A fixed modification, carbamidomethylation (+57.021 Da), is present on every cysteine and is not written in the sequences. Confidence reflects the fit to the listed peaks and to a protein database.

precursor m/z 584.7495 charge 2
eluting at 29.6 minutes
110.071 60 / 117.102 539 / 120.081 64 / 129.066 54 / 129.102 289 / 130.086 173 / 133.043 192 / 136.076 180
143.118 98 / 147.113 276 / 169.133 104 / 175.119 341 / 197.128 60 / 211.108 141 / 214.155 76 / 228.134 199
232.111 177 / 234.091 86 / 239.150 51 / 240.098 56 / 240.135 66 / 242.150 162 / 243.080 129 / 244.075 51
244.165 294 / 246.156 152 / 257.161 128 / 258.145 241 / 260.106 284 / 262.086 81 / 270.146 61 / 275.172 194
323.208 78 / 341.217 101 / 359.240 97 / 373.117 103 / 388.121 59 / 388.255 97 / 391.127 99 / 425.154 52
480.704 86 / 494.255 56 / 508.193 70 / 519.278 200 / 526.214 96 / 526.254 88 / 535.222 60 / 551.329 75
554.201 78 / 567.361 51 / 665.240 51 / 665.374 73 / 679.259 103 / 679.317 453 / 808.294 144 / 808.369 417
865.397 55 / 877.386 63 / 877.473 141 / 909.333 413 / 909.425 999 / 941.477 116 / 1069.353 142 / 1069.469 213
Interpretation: VCTECCLAR
Confidence: 0.90
Theoretical neutral mass: 1167.4835 Da | Precursor error: +0.8 ppm | Intensity explained: 13% | Source protein: Semaphorin-3B (SEMA3B, Q13214) | Order not fixed by the main ion series: V1-C2, T3-C6
Annotation:
ion	m/z
imm(C(cam))	133.04
y1	175.12
a2	232.11
y2	246.16
b2	260.11
y3	359.24
y8-H2O^2	526.21

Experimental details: Organism: Homo sapiens. Conditions of this sample: clinical group: histologically normal; time: adult; material: adrenal gland; extract: SDS-PAGE gel protein fractionation; method: gel fractionation, LTQ Orbitrap Elite; fraction: 10. For digestion, trypsin was used. Fragmentation type: HCD.